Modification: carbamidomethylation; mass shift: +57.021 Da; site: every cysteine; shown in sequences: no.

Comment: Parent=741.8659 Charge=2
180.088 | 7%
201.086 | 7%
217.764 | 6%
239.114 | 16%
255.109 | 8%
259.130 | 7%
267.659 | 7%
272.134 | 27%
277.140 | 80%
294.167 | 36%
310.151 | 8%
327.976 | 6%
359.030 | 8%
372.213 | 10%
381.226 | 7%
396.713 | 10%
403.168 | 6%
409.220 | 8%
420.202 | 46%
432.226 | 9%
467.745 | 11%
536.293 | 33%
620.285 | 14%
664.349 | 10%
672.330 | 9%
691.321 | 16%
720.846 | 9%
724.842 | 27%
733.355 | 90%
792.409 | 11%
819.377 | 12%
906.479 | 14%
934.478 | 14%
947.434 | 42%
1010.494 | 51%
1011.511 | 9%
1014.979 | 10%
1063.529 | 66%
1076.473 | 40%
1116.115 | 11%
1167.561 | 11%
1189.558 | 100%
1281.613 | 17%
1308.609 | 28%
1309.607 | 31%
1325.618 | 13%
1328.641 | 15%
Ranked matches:
1) HRLEQQAAEMNR, 99%
Modifications: none; Formula: C59H99N23O20S; Theoretical neutral mass: 1481.7157 Da; Mass error: +1.0 ppm; Intensity explained: 72%; Cleavages seen: 9 of 11; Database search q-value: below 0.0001; Measured neutral mass: 1481.717 Da; Order not shown by the fragments: H1-R2, M10-N11
Ions assigned: 201.086 is int(AE) | 272.134 is y2-NH3 | 277.140 is b2-NH3 | 294.167 is b2 | 396.713 is b6 2+ | 420.202 is y3 | 432.226 is b7 2+ | 467.745 is b8 2+ | 536.293 is b4 | 620.285 is y5 | 664.349 is b5 | 691.321 is y6 | 733.355 is p-NH3 2+ | 792.409 is b6 | 819.377 is y7 | 934.478 is b8 | 947.434 is y8 | 1063.529 is b9 | 1076.473 is y9 | 1189.558 is y10 | 1308.609 is b11 | 1309.607 is b11 M+1 | 1328.641 is y11-NH3

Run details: Sample species: Leishmania mexicana MHOM/GT/2001/U1103. Sample conditions: strain: MHOM/GT/2001/U1103 Cas9 T7; material: flagellar skeletons (axonemes) of promastigotes; genotype: parental (Cas9 T7); extract: detergent- and salt-insoluble flagellar skeleton fraction. The enzyme used for digestion was trypsin. Instrument: Q Exactive; fragmentation: HCD.